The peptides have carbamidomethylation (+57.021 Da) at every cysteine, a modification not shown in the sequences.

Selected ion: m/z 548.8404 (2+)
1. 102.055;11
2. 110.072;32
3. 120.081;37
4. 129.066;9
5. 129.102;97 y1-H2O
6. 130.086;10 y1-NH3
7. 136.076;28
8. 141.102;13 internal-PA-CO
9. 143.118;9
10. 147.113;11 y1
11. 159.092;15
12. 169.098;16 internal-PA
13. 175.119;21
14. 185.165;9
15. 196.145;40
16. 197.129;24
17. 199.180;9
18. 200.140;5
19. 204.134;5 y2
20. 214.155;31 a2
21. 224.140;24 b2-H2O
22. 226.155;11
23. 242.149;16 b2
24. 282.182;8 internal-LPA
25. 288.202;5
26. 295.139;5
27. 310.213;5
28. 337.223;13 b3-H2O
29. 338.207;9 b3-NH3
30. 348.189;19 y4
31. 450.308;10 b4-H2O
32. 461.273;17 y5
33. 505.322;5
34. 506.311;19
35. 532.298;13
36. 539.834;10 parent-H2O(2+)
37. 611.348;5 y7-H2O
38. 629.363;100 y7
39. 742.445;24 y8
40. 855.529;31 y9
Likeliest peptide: QLILPALGSGK, near certain
Calculated monoisotopic mass: 1095.6652 Da; Cleavages seen: 7 of 10; Protein: Pseudouridylate synthase RPUSD4, mitochondrial (RPUSD4, Q96CM3); Residues: 326-336; Taxon: Homo sapiens

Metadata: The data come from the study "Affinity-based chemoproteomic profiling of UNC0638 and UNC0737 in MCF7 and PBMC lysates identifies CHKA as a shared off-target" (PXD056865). Sample species: Homo sapiens. Digested with trypsin. For these measurements the instrument was Q Exactive. Fragments with a clear isotope pattern were recalculated as singly charged ions.